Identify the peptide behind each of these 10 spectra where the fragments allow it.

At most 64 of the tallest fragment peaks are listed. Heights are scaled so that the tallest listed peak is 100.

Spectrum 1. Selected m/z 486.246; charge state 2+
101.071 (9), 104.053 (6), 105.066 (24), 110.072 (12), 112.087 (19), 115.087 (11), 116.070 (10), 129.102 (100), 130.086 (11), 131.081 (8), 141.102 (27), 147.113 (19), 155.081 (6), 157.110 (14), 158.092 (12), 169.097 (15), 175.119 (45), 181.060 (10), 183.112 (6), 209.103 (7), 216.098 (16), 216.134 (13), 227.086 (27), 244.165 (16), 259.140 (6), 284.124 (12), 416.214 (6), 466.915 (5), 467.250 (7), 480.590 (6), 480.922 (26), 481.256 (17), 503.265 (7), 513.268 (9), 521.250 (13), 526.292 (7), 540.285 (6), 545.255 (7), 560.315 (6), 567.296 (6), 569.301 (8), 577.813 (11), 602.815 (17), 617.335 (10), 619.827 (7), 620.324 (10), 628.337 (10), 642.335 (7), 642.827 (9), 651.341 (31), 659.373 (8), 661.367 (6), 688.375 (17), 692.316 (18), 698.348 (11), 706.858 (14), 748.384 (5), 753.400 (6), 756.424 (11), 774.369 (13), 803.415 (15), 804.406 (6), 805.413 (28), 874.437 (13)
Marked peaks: 175.119 is y1; 560.315 is y6; 617.335 is y7; 688.375 is y8; 874.437 is y10; 169.097 is b2; 284.124 is b3; 157.110 is y1-H2O; 158.092 is y1-NH3; 141.102 is a2; 112.087 is imm(R-NH3)
Best match: PADAGSGAGLR 90%

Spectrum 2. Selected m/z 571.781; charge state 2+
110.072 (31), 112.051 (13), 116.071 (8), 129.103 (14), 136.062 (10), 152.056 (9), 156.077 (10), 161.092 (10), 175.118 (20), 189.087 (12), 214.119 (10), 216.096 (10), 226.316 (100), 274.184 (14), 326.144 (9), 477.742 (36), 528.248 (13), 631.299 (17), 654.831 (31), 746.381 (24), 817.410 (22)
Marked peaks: 175.118 is y1; 746.381 is y7; 817.410 is y8; 477.742 is y9++; 189.087 is b2; 326.144 is b3; 161.092 is a2; 110.072 is imm(H)
Best match: STHANDASALR 85%

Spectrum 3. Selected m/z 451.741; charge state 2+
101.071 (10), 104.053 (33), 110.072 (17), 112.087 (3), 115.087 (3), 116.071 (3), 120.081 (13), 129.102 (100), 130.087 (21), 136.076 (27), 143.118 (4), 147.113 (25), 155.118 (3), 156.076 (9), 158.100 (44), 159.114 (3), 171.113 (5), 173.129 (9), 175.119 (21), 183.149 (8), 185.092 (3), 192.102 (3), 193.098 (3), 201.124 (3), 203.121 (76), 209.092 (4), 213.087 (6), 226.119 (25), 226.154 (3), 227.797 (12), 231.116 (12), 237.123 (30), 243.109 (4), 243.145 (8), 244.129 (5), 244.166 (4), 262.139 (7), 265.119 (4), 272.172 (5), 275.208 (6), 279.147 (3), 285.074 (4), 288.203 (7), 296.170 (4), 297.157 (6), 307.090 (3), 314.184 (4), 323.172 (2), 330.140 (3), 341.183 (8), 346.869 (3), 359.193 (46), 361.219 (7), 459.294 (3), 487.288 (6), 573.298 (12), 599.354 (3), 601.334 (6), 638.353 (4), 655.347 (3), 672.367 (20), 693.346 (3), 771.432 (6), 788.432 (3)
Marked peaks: 147.113 is y1; 262.139 is y2; 359.193 is y3; 487.288 is y4; 601.334 is y5; 672.367 is y6; 771.432 is y7; 231.116 is b2; 129.102 is y1-H2O; 130.087 is y1-NH3; 244.129 is y2-H2O; 341.183 is y3-H2O; 655.347 is y6-NH3; 203.121 is a2; 314.184 is internal ANK; 104.053 is imm(M)
Best match: MVANKPDK 99%

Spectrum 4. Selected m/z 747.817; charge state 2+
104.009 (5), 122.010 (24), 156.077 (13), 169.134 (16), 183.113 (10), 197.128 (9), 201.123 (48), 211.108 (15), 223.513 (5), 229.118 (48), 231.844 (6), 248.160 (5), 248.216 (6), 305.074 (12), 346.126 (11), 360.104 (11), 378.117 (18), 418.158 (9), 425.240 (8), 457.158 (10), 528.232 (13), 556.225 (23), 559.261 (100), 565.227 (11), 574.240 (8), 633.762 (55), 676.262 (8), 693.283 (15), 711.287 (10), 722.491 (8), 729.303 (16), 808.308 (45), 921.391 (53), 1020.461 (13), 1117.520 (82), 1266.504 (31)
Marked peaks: 156.077 is y1; 305.074 is y2; 418.158 is y3; 565.227 is y4; 693.283 is y5; 808.308 is y6; 921.391 is y7; 1020.461 is y8; 1117.520 is y9; 559.261 is y9++; 1266.504 is y10; 633.762 is y10++; 229.118 is b2; 378.117 is b3; 574.240 is b5; 676.262 is y5-NH3; 211.108 is b2-H2O; 360.104 is b3-H2O; 457.158 is b4-H2O; 556.225 is b5-H2O; 201.123 is a2; 169.134 is internal PV-CO; 197.128 is internal PV; 346.126 is internal VC(mmts)P; 425.240 is internal PVLD
Best match: EVC(mmts)PVLDQFLC(mmts)H 99%

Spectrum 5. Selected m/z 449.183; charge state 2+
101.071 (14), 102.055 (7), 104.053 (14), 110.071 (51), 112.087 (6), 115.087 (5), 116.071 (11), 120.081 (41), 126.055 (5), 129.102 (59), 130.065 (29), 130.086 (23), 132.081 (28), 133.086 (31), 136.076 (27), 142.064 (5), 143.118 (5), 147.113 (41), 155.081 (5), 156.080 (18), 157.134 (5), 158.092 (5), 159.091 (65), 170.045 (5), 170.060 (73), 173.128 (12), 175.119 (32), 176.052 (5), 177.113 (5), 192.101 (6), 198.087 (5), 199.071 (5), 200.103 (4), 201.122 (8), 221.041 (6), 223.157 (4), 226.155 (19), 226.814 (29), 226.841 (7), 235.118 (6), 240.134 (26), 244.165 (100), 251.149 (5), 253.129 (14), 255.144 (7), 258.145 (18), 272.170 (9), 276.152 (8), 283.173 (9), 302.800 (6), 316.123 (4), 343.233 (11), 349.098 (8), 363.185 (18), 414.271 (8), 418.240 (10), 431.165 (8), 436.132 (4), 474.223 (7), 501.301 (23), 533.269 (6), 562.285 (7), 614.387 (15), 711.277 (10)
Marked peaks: 147.113 is y1; 276.152 is y2; 363.185 is y3; 562.285 is y5; 711.277 is y6; 129.102 is y1-H2O; 130.086 is y1-NH3; 258.145 is y2-H2O; 474.223 is y4-NH3; 101.071 is imm(Q); 102.055 is imm(E); 159.091 is imm(W)
Best match: WC(mmts)AQSEK 98%

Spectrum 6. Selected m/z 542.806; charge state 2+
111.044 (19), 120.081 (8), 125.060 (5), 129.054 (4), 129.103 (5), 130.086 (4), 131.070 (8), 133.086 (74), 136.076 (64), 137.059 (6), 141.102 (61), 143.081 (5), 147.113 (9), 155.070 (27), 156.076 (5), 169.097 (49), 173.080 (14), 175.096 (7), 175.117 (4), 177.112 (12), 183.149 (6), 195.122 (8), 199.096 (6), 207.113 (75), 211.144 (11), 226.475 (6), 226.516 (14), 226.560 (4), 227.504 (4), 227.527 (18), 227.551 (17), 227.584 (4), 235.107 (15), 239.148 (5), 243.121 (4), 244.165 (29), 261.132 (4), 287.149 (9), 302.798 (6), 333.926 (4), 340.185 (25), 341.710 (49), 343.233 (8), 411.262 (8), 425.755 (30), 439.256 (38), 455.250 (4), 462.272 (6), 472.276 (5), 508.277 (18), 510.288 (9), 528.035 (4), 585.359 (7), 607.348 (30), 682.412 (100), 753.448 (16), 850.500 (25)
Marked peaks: 147.113 is y1; 244.165 is y2; 343.233 is y3; 472.276 is y4; 585.359 is y5; 682.412 is y6; 341.710 is y6++; 753.448 is y7; 850.500 is y8; 425.755 is y8++; 235.107 is b2; 129.103 is y1-H2O; 130.086 is y1-NH3; 455.250 is y4-NH3; 207.113 is a2; 141.102 is internal PA-CO; 169.097 is internal PA; 183.149 is internal PL-CO; 211.144 is internal PL; 340.185 is internal PLE; 439.256 is internal PLEV; 508.277 is internal PAPLE; 607.348 is internal PAPLEV; 136.076 is imm(Y)
Best match: AYPAPLEVPK 99%

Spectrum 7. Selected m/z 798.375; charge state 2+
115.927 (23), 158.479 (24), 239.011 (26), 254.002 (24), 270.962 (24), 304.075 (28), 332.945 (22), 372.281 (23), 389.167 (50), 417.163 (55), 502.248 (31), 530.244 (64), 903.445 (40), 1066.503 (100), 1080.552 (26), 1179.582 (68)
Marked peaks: 903.445 is y8; 1066.503 is y9; 1179.582 is y10; 304.075 is b3; 417.163 is b4; 530.244 is b5; 389.167 is a4; 502.248 is a5
Best match: GPC(mmts)IIYNEDN(deam)GIIK 75%; alternatively GPC(mmts)IIYN(deam)EDNGIIK 15%
The site of the modification is ambiguous.

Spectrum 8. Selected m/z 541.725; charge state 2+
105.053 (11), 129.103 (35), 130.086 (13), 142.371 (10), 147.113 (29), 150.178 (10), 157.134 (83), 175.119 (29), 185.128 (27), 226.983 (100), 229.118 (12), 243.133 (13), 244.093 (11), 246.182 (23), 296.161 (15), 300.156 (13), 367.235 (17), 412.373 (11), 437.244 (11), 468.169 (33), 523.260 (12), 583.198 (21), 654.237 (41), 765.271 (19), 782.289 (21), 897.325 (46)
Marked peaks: 175.119 is y1; 468.169 is y4; 583.198 is y5; 654.237 is y6; 782.289 is y7; 897.325 is y8; 185.128 is b2; 300.156 is b3; 765.271 is y7-NH3; 157.134 is a2; 229.118 is internal LD; 244.093 is internal DQ
Best match: ALDQADSGC(mmts)R with an M+1 precursor 99%

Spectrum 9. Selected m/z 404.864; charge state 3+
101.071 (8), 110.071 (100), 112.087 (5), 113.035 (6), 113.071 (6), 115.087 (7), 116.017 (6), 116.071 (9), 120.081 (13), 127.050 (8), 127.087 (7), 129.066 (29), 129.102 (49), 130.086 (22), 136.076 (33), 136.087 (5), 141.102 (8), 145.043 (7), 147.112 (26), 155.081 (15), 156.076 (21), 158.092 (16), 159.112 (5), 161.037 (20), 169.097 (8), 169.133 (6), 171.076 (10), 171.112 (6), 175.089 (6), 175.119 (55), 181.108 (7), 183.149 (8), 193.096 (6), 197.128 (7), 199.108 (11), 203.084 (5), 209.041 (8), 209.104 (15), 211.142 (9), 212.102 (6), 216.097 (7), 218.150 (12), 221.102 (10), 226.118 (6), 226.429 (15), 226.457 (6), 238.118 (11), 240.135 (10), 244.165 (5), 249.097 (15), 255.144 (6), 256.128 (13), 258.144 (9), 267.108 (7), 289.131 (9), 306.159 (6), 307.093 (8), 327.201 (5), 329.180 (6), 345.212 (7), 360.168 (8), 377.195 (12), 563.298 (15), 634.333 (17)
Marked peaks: 175.119 is y1; 306.159 is y2; 377.195 is y3; 563.298 is y5; 634.333 is y6; 216.097 is b2; 158.092 is y1-NH3; 289.131 is y2-NH3; 360.168 is y3-NH3; 240.135 is internal ASV-H2O; 258.144 is internal ASV; 329.180 is internal ASVA; 110.071 is imm(H); 112.087 is imm(R-NH3)
Best match: TNPEHASVAMR 99%

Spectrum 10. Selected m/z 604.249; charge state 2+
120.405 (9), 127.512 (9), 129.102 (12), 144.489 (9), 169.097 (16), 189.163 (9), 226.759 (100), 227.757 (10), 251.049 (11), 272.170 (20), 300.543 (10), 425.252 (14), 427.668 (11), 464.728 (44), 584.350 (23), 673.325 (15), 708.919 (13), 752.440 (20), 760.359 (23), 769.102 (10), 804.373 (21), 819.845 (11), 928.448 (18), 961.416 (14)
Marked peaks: 272.170 is y2; 673.325 is y6; 760.359 is y7; 928.448 is y9; 464.728 is y9++; 251.049 is a2
Best match: EC(mmts)PASGQSEPR with an M+1 precursor 90%

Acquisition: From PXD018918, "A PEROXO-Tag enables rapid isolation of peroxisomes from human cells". Sample species: Homo sapiens. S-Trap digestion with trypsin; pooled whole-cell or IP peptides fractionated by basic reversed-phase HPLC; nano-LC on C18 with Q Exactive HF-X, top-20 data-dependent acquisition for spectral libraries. Experimental condition: strain: HEK293T; material: whole-cell lysate; extract: none (whole-cell digest); pool: Control-PEROXO and HA-PEROXO cells combined, high pH fractionated. For digestion, trypsin was used. Spectrometer: Q Exactive HF-X.